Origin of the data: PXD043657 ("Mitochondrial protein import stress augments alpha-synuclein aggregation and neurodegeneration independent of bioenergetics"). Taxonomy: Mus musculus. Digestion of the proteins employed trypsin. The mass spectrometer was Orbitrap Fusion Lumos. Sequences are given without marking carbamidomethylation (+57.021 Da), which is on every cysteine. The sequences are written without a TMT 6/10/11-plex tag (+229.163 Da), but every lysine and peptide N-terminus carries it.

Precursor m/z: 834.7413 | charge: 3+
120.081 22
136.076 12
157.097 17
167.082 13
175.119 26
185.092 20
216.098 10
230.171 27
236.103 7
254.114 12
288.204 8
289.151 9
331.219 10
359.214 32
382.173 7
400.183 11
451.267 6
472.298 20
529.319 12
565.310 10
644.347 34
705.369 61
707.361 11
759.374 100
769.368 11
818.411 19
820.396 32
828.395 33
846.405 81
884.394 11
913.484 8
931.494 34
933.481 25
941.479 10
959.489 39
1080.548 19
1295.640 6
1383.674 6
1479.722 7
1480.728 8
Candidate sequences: {"ELGDDSLPSSQFLDGM[+15.9949]NYLR": 0.99}
Modifications: oxidation on M16
Mass error: +2.9 ppm
Intensity explained: 93%
Backbone bonds with an ion: 13 of 19
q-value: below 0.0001
Protein: Ankyrin-2 (Ank2, Q8C8R3)
Location: 869-888
Measured neutral mass: 2501.202 Da
Order taken from the database: P8-L13, G15-M16
Peak assignments: 120.081 is imm(F); 136.076 is imm(Y); 157.097 is internal-PS-CO; 167.082 is internal-PS-H2O; 175.119 is y1; 185.092 is internal-PS; 216.098 is internal-SQ; 230.171 is whole tag; 288.204 is y2; 331.219 is a1; 359.214 is b1; 400.183 is internal-PSSQ; 451.267 is y3; 472.298 is b2; 529.319 is b3; 565.310 is y4; 644.347 is b4; 705.369 is y6-CH4SO; 759.374 is b5; 769.368 is y6; 818.411 is a6; 820.396 is y14-NH3++; 828.395 is b6-H2O; 846.405 is b6; 884.394 is y7; 931.494 is a7; 933.481 is y8-CH4SO; 941.479 is b7-H2O; 959.489 is b7; 1080.548 is y9-CH4SO; 1295.640 is y11-CH4SO; 1479.722 is y13-CH4SO; 1480.728 is y13-CH4SO isotope